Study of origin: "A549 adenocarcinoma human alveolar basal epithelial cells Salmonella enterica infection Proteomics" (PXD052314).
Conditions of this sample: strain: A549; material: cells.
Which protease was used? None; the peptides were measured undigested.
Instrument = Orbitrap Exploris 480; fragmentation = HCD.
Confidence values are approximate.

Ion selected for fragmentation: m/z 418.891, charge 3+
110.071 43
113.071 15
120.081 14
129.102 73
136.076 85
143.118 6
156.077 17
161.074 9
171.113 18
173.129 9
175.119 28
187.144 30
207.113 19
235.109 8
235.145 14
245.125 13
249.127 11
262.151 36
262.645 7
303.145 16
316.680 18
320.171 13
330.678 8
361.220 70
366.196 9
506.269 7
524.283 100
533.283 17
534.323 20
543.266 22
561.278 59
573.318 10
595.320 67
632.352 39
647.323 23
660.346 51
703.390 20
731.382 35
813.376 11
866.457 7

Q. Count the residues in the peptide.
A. 11 residues in total.

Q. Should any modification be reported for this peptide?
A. No modifications to list.

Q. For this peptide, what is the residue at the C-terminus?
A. That is arginine (R).

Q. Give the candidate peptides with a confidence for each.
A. YRPGSVAYVSR 99%

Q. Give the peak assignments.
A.
175.119 y(1)
262.151 y(2)
361.220 y(3)
524.283 y(4)
262.645 y(4)++
595.320 y(5)
320.171 b(2)
561.278 b(5)
660.346 b(6)
330.678 b(6)++
731.382 b(7)
366.196 b(7)++
245.125 y(2)-NH3
506.269 y(4)-H2O
303.145 b(2)-NH3
543.266 b(5)-H2O
533.283 a(5)
632.352 a(6)
703.390 a(7)
143.118 int(VA-CO)
171.113 int(VA)
207.113 int(AY-CO)
235.109 int(AY)
136.076 immonium Y

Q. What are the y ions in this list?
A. y1, y2, y3, y4 and y5.

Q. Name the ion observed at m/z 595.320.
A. m/z 595.320 represents y(5), namely the last 5 residues (AYVSR), charge 1+.